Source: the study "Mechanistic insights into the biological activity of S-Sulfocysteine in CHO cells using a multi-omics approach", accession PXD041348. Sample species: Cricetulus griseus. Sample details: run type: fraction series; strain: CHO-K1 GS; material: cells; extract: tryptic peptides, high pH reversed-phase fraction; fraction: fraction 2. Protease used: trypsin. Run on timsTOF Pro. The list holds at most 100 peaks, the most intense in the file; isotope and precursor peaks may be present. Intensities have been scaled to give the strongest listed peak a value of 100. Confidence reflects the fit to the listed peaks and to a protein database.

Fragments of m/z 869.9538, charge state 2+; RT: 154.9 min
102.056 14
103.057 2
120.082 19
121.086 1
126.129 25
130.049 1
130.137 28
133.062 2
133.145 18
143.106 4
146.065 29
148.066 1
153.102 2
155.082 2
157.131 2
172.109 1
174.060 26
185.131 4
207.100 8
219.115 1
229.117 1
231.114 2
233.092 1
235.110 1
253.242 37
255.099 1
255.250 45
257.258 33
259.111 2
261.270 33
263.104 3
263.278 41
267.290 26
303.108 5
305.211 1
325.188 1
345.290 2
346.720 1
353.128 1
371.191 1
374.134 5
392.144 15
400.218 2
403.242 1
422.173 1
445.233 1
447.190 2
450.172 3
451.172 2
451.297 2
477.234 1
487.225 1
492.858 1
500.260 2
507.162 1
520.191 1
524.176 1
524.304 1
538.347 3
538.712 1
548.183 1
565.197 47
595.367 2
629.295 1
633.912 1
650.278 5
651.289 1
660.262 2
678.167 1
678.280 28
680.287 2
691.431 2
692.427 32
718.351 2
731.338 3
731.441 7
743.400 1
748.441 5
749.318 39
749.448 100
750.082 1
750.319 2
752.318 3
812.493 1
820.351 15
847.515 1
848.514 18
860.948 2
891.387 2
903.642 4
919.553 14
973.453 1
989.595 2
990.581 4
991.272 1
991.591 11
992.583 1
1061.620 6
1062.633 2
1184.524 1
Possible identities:
  [+42.0106]-MEFDLAAAVGPGSK[+304.2071]: confident
PTMs: acetylation on the N-terminus and a TMTpro tag on K14
Molecular formula: C71[13C]7H124N16[15N]2O24S
Monoisotopic mass: 1737.8932 Da
Mass error: -0.1 ppm
Intensity explained: 61%
Cleavages seen: 11 of 13
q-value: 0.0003
Measured neutral mass: 1737.893 Da
Peak identities:
mz,ion
538.347,y2+
595.367,y3+
692.427,y4+
749.448,y5+
848.514,y6+
919.553,y7+
990.581,y8+
1061.620,y9+
174.060,b1+
450.172,b3+
565.197,b4+
678.280,b5+
749.318,b6+
820.351,b7+
891.387,b8+
731.441,y5-H2O+
660.262,b5-H2O+
146.065,a1+
422.173,a3+
860.948,p-H2O++
155.082,int GP
229.117,int DL
235.110,int FD-CO
263.104,int FD
325.188,int AVGP
371.191,int DLAA
374.134,int EFD-H2O
392.144,int EFD
102.056,imm. E
120.082,imm. F
126.129,reporter
130.137,reporter
133.145,reporter
121.086,imm. F M+1
451.172,b3+ M+1
750.319,b6+ M+1